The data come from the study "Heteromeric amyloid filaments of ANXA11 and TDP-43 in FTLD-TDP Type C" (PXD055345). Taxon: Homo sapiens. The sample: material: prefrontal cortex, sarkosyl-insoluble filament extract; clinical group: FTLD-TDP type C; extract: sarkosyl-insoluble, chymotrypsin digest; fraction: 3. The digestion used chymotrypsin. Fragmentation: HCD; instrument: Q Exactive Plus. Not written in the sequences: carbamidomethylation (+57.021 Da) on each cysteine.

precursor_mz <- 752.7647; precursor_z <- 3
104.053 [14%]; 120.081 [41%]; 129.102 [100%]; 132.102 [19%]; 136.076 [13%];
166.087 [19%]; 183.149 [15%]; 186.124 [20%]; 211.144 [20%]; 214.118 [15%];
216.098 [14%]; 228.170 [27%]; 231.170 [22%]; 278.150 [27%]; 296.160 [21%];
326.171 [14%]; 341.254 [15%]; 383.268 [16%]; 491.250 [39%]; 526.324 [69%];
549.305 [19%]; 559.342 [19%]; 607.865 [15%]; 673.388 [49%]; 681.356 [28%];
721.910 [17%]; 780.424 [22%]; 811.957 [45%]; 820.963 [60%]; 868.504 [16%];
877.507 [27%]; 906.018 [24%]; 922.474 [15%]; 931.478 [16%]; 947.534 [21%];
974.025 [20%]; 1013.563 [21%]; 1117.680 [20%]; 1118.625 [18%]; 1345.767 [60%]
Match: VKLLIQVGHEPMPPTLGTNVL 0.99
Modified residues: none; Precursor mass error: +0.5 ppm; Matched intensity: 57%; Organism: Homo sapiens; Observed mass: 2255.272 Da
Peak assignments: 132.102 -> y1, 231.170 -> y2, 228.170 -> b2, 341.254 -> b3, 1117.680 -> b10, 559.342 -> b10++, 607.865 -> b11++, 1345.767 -> b12, 673.388 -> b12++, 721.910 -> b13++, 820.963 -> b15++, 877.507 -> b16++, 906.018 -> b17++, 1013.563 -> b19++, 211.144 -> b2-NH3, 811.957 -> b15-H2O++, 868.504 -> b16-H2O++, 947.534 -> b18-H2O++, 186.124 -> internal-NV-CO, 214.118 -> internal-NV, 216.098 -> internal-TN, 278.150 -> internal-PPT-H2O, 296.160 -> internal-PPT, 104.053 -> imm(M)